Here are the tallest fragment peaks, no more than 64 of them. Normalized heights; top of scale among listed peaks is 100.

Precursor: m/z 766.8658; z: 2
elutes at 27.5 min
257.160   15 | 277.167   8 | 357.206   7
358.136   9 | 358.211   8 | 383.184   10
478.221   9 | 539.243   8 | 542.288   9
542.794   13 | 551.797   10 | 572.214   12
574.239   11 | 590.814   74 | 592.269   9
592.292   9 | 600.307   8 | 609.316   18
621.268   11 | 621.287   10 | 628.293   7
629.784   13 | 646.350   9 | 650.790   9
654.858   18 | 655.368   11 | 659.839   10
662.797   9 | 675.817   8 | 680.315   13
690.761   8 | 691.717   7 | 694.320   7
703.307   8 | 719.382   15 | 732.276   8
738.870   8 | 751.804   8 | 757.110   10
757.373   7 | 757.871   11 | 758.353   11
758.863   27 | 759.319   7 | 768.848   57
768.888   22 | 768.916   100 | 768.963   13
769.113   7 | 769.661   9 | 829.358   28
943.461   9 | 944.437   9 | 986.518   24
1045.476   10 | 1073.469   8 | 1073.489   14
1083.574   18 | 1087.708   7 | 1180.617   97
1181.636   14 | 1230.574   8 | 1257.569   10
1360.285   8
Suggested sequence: AEDDRIELMNAQK (prob. 75%)
Peaks accounted for: 257.160 y2-H2O, 542.794 y9-H2O^2+, 551.797 y9^2+, 600.307 y10-H2O^2+, 609.316 y10^2+, 621.268 b11-NH3^2+, 629.784 b11^2+, 757.871 prec-H2O^2+, 758.353 prec-NH3^2+, 829.358 b7, 1073.489 b9

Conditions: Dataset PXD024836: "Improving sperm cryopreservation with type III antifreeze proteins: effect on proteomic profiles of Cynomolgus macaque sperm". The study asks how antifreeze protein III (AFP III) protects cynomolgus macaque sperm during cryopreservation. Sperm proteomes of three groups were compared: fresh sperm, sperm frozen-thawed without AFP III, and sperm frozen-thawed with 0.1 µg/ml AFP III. Sample details: organism: Macaca fascicularis; material: sperm. The protease used was trypsin. Instrument used: timsTOF Pro.